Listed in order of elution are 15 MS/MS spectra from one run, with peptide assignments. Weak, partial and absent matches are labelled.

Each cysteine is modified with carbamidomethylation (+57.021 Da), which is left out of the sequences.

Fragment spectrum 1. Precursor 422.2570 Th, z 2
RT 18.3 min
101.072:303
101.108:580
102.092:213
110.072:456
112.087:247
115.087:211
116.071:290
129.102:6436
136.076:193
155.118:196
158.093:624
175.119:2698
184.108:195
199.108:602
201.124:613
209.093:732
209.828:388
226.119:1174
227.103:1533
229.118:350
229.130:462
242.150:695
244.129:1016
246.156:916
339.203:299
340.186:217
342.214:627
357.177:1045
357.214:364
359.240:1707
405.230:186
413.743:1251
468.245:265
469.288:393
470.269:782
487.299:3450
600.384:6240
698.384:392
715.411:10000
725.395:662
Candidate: KDIQAIR
ID confidence: low
Also possible: KDIAQIR [very low]
Neutral mass: 842.499 Da
Annotation for the leading candidate: y1 (175.119), y3 (359.240), y4 (487.299), y5 (600.384), y6 (715.411), b2 (244.129), b3 (357.214), y1-NH3 (158.093), y3-NH3 (342.214), y4-H2O (469.288), y4-NH3 (470.269), y6-NH3 (698.384), b2-H2O (226.119), b2-NH3 (227.103), b3-H2O (339.203), b3-NH3 (340.186), b4-NH3 (468.245), a1 (101.108), parent-NH3 2+ (413.743), internal DI-CO (201.124), internal DI (229.118), internal IQ (242.150), internal DIQ (357.177), imm Q (101.072), imm R-NH3 (112.087)

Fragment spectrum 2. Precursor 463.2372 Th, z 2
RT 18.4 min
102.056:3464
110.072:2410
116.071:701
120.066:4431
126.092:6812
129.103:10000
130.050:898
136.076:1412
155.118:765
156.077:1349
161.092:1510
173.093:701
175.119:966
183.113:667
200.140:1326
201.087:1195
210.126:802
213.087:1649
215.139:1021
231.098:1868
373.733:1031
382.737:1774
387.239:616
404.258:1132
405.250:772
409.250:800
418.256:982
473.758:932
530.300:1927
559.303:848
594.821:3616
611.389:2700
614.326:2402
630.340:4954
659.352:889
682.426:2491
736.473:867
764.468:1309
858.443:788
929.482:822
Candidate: KYIGGGTET
ID confidence: moderate
Neutral mass: 924.460 Da
Annotation: y1 (120.066), b3 (405.250), y1-H2O (102.056), y2-H2O (231.098), b3-H2O (387.239), b7-H2O (659.352), imm Y (136.076)

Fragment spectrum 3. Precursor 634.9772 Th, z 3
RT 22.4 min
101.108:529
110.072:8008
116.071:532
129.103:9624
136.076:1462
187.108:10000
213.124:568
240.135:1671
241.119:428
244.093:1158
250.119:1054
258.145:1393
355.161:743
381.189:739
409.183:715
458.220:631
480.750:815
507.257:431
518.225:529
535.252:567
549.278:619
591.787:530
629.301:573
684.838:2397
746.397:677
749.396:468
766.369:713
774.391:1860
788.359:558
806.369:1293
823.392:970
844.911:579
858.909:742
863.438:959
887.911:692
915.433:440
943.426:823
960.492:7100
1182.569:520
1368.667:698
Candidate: KENYPSSHPNSRFTAPA
ID confidence: very high
Elemental formula: C83H123N25O27
Neutral mass: 1901.910 Da
Order taken from the database: P5-S7, S11-T14, P16-A17
Annotation: y2 (187.108), y7 (749.396), y8 (863.438), y9 (960.492), y9 2+ (480.750), y10 2+ (549.278), y13 (1368.667), y13 2+ (684.838), y14 2+ (766.369), y16 2+ (887.911), b2 (258.145), b4 (535.252), b7 (806.369), b8 (943.426), b14 2+ (823.392), b15 2+ (858.909), b2-H2O (240.135), b2-NH3 (241.119), b3-NH3 (355.161), b4-NH3 (518.225), b7-H2O (788.359), a1 (101.108), a4 (507.257), a8 (915.433), parent-NH3 3+ (629.301), internal EN (244.093), internal PSSH (409.183), imm H (110.072), imm Y (136.076)

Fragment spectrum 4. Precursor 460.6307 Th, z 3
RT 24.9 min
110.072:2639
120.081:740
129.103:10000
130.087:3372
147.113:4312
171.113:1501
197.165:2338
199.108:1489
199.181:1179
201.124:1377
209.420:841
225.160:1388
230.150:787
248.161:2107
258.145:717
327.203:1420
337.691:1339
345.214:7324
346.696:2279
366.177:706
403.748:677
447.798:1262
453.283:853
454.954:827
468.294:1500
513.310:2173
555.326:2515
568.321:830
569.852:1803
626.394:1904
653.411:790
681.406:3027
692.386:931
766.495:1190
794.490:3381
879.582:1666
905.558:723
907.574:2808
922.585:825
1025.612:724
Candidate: KLIPRNTVIPTK
ID confidence: very high
Elemental formula: C63H114N18O16
Neutral mass: 1378.870 Da
Order taken from the database: P4-V8
Annotation: y1 (147.113), y2 (248.161), y3 (345.214), y9 (1025.612), y9 2+ (513.310), y10 2+ (569.852), y11 2+ (626.394), b8 (922.585), y1-H2O (129.103), y1-NH3 (130.087), y2-H2O (230.150), y3-H2O (327.203), b2-NH3 (225.160), b7-NH3 2+ (403.748), b8-NH3 (905.558), b8-NH3 2+ (453.283), parent-NH3 3+ (454.954), internal PRNTV (568.321), internal PRNTVI (681.406)

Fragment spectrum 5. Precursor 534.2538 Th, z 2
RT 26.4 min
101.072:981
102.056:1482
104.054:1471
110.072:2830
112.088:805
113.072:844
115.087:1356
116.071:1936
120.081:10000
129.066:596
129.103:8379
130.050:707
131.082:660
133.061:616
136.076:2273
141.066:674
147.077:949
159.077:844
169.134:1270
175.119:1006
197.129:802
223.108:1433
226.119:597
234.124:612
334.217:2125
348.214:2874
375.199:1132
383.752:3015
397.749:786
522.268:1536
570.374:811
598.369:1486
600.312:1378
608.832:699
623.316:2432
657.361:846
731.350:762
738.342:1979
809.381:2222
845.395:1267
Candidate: KGASQAGMNFG
ID confidence: moderate
Neutral mass: 1066.493 Da
Annotation: y2 (223.108), b7 (600.312), b8 (731.350), b9 (845.395), imm Q (101.072), imm M (104.054), imm F (120.081)
Further peaks fit a co-eluting peptide: KLREAPVADTFARE/3 at m/z 534.96, with y3 (375.199), y4 (522.268), b5 (598.369), y5 (623.316), y6 (738.342), y7 (809.381)

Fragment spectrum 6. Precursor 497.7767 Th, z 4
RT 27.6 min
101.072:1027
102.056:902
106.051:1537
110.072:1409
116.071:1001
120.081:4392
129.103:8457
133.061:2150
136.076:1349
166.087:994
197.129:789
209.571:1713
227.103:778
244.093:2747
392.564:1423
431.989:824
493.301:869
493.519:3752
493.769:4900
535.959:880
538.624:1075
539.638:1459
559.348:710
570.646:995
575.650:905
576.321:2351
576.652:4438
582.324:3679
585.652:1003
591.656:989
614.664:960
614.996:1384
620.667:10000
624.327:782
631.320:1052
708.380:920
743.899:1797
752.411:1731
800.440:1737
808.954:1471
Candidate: KDQLAQEVRRRNQFLS
ID confidence: high
Elemental formula: C84H142N30O26
Neutral mass: 1987.078 Da
Order taken from the database: A5-E7, V8-L15
Annotation: y1 (106.051), y9 3+ (392.564), y12 2+ (752.411), y13 2+ (808.954), y13 3+ (539.638), y14 3+ (582.324), y15 3+ (620.667), y11-NH3 2+ (708.380), y12-NH3 2+ (743.899), y13-NH3 2+ (800.440), b2-NH3 (227.103), parent-NH3 4+ (493.519), internal DQ (244.093), imm Q (101.072), imm E (102.056), imm F (120.081), parent-NH3 4+ isotope (493.769)

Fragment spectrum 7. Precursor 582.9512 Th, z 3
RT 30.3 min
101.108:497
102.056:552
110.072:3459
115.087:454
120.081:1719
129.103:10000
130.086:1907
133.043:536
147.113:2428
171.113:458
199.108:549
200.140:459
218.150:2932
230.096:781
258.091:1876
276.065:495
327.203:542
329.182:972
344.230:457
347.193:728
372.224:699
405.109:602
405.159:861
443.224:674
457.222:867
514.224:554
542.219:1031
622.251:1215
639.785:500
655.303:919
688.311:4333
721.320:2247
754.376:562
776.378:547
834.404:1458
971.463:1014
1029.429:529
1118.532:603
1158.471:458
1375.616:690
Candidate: KSGVPCFHIVCDEAK
ID confidence: very high
Elemental formula: C75H119N21O23S2
Neutral mass: 1745.832 Da
Order taken from the database: K1-V4, C11-D12
Annotation: y1 (147.113), y2 (218.150), y3 (347.193), y5 (622.251), y6 (721.320), y7 (834.404), y8 (971.463), y9 (1118.532), y10 2+ (639.785), y11 (1375.616), y11 2+ (688.311), b4 (372.224), b7 (776.378), b8 2+ (457.222), y1-H2O (129.103), y1-NH3 (130.086), y2-H2O (200.140), y3-H2O (329.182), b2-NH3 (199.108), a1 (101.108), a4 (344.230), internal PC-CO (230.096), internal PC (258.091), internal CD (276.065), internal CDE (405.109), internal PCF (405.159), internal PCFH (542.219), internal PCFHI (655.303), internal PCFHIV (754.376), imm E (102.056), imm H (110.072), imm F (120.081), imm C(cam) (133.043)

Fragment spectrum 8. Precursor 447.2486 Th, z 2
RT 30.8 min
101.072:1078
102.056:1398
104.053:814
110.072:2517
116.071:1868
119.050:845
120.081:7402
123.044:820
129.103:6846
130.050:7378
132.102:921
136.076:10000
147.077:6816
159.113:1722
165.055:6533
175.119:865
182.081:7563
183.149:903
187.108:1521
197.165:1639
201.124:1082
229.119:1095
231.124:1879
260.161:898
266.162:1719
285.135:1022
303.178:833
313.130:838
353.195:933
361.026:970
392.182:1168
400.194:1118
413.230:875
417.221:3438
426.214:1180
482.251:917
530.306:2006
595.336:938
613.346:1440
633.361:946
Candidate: KHFLSVY
ID confidence: moderate
Neutral mass: 892.483 Da
Annotation: y1 (182.081), b2 (266.162), b3 (413.230), b5 (613.346), b5-H2O (595.336), imm H (110.072), imm F (120.081), imm Y (136.076)

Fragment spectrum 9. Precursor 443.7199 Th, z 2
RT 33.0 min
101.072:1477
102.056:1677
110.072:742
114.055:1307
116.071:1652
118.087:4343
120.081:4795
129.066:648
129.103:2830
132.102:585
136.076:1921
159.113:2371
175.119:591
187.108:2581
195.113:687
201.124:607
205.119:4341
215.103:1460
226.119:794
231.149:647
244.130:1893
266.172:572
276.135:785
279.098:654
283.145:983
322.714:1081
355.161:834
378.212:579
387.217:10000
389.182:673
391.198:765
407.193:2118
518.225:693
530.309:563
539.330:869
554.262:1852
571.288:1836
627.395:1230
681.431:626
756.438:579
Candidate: KDYFQSV
ID confidence: high
Elemental formula: C41H59N9O13
Neutral mass: 885.425 Da
Order taken from the database: K1-D2
Annotation: y1 (118.087), y2 (205.119), b2 (244.130), b3 (407.193), b4 (554.262), y2-H2O (187.108), b2-H2O (226.119), b3-H2O (389.182), imm Q (101.072), imm F (120.081), imm Y (136.076)

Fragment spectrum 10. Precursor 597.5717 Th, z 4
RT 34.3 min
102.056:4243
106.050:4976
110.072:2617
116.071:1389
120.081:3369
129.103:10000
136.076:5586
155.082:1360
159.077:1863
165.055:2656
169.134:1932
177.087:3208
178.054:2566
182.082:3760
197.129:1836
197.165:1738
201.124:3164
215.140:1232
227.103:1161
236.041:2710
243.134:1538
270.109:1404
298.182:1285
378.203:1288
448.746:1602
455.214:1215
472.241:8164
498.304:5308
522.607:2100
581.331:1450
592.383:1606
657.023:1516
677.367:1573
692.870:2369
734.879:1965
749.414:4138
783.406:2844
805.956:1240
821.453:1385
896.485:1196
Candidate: KIDDPRPTIGGKHPEDVLIEAS
ID confidence: high
Elemental formula: C104H171N29O35
Neutral mass: 2386.258 Da
Order taken from the database: K1-D4, P5-P7, T8-E15, D16-L18, I19-E20
Annotation: y1 (106.050), y2 (177.087), y15 2+ (783.406), y15 3+ (522.607), b4 (472.241), b15 2+ (821.453), b18 3+ (657.023), y2-H2O (159.077), b4-NH3 (455.214), imm E (102.056), imm H (110.072)

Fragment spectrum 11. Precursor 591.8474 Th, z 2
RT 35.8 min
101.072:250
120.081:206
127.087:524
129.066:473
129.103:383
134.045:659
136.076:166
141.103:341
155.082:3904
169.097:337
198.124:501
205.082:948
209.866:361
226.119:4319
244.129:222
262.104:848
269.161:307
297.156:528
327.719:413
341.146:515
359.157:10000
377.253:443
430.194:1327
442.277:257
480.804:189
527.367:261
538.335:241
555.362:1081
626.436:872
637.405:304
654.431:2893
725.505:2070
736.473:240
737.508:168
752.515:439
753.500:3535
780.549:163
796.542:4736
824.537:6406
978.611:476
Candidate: KALLRELPQD
ID confidence: low
Neutral mass: 1181.680 Da
Annotation: y1 (134.045), y2 (262.104), y3 (359.157), b7 (824.537), y3-H2O (341.146), a7 (796.542), imm Q (101.072)

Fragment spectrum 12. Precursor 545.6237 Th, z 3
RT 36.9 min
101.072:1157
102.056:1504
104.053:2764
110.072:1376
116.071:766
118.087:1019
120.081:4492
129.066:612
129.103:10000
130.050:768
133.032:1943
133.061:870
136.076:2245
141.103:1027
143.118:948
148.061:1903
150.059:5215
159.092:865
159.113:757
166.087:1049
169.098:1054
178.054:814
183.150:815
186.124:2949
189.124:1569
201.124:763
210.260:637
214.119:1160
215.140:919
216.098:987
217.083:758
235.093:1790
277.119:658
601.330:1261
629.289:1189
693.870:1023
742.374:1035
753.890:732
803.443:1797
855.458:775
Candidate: KVFGPRGMISQAGGVM
ID confidence: high
Elemental formula: C71H119N21O19S2
Neutral mass: 1633.849 Da
Order taken from the database: V2-Q11, A12-G14
Annotation: y1 (150.059), y15 2+ (753.890), b11 2+ (601.330), b14 2+ (693.870), b8-H2O (855.458), internal GGV (214.119), imm Q (101.072), imm M (104.053), imm F (120.081)

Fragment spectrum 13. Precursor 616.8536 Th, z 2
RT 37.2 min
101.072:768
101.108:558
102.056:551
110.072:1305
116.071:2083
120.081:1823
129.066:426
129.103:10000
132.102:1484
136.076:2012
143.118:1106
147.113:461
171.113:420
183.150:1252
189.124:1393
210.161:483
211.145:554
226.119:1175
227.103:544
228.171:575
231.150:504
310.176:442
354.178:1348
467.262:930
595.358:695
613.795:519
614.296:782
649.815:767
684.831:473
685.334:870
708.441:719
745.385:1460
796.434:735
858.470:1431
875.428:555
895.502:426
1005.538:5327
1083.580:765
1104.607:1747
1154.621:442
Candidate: no reliable match
Neutral mass: 1231.693 Da

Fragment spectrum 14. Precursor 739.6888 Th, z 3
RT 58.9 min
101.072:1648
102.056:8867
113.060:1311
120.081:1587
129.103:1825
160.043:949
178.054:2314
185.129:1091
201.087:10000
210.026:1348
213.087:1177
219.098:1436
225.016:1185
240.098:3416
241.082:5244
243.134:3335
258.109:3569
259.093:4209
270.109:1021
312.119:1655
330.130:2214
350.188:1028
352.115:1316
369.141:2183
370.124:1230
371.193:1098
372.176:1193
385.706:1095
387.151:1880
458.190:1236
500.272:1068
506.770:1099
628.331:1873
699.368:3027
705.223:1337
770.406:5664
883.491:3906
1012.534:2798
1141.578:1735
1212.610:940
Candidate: KEELQAALEEAESALEQEEA
ID confidence: high
Elemental formula: C92H149N23O40
Neutral mass: 2216.045 Da
Order taken from the database: K1-L4, E12-E18, E19-A20
Annotation: y2 (219.098), b4 (500.272), b5 (628.331), b6 (699.368), b6 2+ (350.188), b7 (770.406), b7 2+ (385.706), b8 (883.491), b9 (1012.534), b9 2+ (506.770), b10 (1141.578), b11 (1212.610), y2-H2O (201.087), y3-H2O (330.130), y4-H2O (458.190), internal AL (185.129), internal EQ-H2O (240.098), internal EE-H2O (241.082), internal EL (243.134), internal EQ (258.109), internal EE (259.093), internal EQE-H2O (369.141), internal ELQ (371.193), internal EEL (372.176), internal EQE (387.151), imm Q (101.072), imm E (102.056)

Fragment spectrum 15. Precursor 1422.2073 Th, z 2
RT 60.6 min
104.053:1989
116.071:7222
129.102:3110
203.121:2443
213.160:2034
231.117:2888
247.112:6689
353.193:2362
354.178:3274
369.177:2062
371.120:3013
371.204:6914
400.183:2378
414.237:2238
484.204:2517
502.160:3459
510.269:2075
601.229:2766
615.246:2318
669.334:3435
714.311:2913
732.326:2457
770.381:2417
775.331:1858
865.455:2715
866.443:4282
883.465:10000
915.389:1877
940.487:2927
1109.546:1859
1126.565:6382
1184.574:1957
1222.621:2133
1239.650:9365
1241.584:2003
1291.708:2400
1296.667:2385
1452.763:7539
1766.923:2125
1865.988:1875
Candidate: unassigned
Neutral mass: 2842.400 Da

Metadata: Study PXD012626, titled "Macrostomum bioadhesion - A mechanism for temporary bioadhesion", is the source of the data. The sample under study is from Macrostomum lignano. Sample conditions: strain: DV1; material: tail tissue; extract: deglycosylated. The peptides come from proteins digested with Lys-N. Precursors were fragmented using HCD; instrument: Q Exactive.